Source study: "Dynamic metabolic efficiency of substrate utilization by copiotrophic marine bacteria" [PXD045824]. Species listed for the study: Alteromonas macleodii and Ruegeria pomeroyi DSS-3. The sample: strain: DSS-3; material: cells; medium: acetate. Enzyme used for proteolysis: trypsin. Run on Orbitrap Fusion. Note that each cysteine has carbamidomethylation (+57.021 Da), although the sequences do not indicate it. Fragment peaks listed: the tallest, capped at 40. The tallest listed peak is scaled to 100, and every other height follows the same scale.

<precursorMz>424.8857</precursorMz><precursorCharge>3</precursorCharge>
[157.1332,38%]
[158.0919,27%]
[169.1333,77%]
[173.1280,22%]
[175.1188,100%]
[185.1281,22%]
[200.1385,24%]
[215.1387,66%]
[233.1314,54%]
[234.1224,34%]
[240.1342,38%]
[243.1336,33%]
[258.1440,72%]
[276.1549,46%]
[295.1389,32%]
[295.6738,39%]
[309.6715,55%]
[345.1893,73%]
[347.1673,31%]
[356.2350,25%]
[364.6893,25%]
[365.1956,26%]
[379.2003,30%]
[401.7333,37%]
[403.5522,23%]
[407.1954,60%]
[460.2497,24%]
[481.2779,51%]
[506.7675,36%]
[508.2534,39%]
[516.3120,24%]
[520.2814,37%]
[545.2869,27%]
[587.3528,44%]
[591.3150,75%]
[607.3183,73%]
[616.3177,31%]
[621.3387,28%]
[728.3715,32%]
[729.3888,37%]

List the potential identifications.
{"M(ox)LGNLHALMEK": "high, 99%"}

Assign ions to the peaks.
276.1549  y2 +EK
407.1954  y3 +M
520.2814  y4 +L
591.3150  y5 +A
728.3715  y6 +H
364.6893  y6^2+
506.7675  y9^2+ +GNL
258.1440  y2-H2O
481.2779  b5-CH4SO
233.1314  a2
403.5522  prec-CH4SO^3+
365.1956  int NLH

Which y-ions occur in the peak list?
y2, y3, y4, y5, y6 and y9.

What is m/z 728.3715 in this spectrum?
m/z 728.3715 corresponds to y6, i.e. the last 6 residues (HALMEK), charge 1+.

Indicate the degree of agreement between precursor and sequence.
Theoretical m/z = 424.8861, thus error = -1.1 ppm.

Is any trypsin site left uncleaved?
None present.